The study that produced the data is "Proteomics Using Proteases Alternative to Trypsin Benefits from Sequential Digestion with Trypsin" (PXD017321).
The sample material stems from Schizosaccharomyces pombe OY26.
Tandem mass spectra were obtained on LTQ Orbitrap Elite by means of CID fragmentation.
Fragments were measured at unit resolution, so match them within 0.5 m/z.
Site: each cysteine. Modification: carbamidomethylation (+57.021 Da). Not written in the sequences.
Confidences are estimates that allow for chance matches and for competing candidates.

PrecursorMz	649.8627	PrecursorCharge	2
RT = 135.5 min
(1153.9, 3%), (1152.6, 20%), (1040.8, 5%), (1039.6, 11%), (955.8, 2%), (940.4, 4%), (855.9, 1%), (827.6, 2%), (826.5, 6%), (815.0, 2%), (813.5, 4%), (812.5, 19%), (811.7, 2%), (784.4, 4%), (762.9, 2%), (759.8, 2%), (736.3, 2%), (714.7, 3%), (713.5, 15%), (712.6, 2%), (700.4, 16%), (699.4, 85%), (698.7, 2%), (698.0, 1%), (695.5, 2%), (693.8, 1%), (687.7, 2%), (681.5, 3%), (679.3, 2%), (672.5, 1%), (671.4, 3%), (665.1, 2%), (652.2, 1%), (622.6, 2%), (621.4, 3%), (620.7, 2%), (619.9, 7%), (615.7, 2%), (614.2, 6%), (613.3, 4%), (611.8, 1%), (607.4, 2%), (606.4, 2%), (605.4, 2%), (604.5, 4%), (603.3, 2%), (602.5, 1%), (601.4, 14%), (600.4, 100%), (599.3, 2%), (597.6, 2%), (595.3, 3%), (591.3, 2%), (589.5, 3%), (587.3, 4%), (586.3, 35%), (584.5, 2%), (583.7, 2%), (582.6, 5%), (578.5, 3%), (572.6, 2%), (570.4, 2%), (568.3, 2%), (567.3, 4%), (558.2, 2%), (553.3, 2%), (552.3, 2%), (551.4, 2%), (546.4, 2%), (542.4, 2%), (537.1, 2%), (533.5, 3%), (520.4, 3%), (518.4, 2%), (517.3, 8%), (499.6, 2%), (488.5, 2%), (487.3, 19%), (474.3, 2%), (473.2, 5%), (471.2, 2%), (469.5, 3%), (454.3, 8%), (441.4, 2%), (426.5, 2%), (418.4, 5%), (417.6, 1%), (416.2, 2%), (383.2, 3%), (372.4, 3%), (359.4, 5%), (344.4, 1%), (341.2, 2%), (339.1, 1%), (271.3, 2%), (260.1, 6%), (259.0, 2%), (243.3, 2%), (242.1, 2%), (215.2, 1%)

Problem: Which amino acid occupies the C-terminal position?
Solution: Q, that is, glutamine.

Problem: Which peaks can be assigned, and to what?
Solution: 260.1 (y(2)+) | 359.4 (y(3)+) | 487.3 (y(4)+) | 600.4 (y(5)+) | 713.5 (y(6)+) | 826.5 (y(7)+) | 473.2 (b(4)+) | 586.3 (b(5)+) | 699.4 (b(6)+) | 812.5 (b(7)+) | 940.4 (b(8)+) | 1039.6 (b(9)+) | 1152.6 (b(10)+) | 341.2 (y(3)-H2O+) | 681.5 (b(6)-H2O+) | 784.4 (a(7)+) | 474.3 (b(4)+ isotope) | 488.5 (y(4)+ isotope) | 587.3 (b(5)+ isotope) | 601.4 (y(5)+ isotope) | 700.4 (b(6)+ isotope) | 813.5 (b(7)+ isotope) | 827.6 (y(7)+ isotope) | 1040.8 (b(9)+ isotope)

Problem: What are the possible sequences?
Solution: DVEELILQVLQ
Est. probability: 0.99
Lower-ranked matches: none

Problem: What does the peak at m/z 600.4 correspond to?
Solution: m/z 600.4 is labelled y(5)+, which refers to the last 5 residues (LQVLQ), charge 1+.

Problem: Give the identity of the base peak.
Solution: Identity of m/z 600.4: y(5)+ - the last 5 residues (LQVLQ), charge 1+.

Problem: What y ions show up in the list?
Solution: y2, y3, y4, y5, y6 and y7.

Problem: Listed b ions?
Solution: b4, b5, b6, b7, b8, b9 and b10.